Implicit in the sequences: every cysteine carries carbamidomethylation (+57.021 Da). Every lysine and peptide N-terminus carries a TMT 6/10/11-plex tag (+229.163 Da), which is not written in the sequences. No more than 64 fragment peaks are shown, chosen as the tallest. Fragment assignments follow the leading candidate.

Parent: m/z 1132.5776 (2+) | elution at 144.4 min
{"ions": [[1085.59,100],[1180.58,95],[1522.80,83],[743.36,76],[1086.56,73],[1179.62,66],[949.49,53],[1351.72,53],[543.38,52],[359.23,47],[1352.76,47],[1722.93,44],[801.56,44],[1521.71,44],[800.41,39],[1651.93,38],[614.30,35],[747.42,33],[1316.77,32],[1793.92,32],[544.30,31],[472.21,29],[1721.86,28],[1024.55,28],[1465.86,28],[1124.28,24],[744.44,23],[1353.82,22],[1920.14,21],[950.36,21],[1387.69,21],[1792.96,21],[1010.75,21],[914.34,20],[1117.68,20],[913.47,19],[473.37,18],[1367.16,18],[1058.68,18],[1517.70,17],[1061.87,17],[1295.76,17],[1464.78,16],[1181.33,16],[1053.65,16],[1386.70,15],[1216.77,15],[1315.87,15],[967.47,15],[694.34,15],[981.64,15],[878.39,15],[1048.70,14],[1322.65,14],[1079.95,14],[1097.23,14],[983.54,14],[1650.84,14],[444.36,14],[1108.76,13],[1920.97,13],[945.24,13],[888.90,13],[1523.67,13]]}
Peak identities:
359.23,b1
444.36,a2
472.21,b2
543.38,b3
614.30,b4
743.36,b5
744.44,b5 iso1
747.42,y7
800.41,b6
878.39,y8
913.47,b7
949.49,y9
950.36,y9 iso1
1048.70,y10
1085.59,b9
1086.56,b9 iso1
1179.62,y11
1216.77,b10
1351.72,y13
1352.76,y13 iso1
1386.70,b12
1464.78,y14
1517.70,b13
1521.71,y15
1650.84,y16
1721.86,y17
1792.96,y18
Putative peptide: ELAAEGLGDMVAMSSVEGLR
Chance of being right: 0.99
PTMs: only the fixed ones
Elemental formula: C92[13C]4H163N24[15N]O33S2
Intensity explained: 52%
Backbone bonds with an ion: 12 of 19
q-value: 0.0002
Species: Paratrimastix pyriformis

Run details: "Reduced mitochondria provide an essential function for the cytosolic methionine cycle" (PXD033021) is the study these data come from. Derived from Paratrimastix pyriformis. Sample conditions: material: cells; tmt channels: differential centrifugation subcellular fractions (LOPIT). Proteins were digested with trypsin. MS/MS on Orbitrap Fusion, fragmentation by CID. MS2 resolution: low (0.5 m/z tolerance).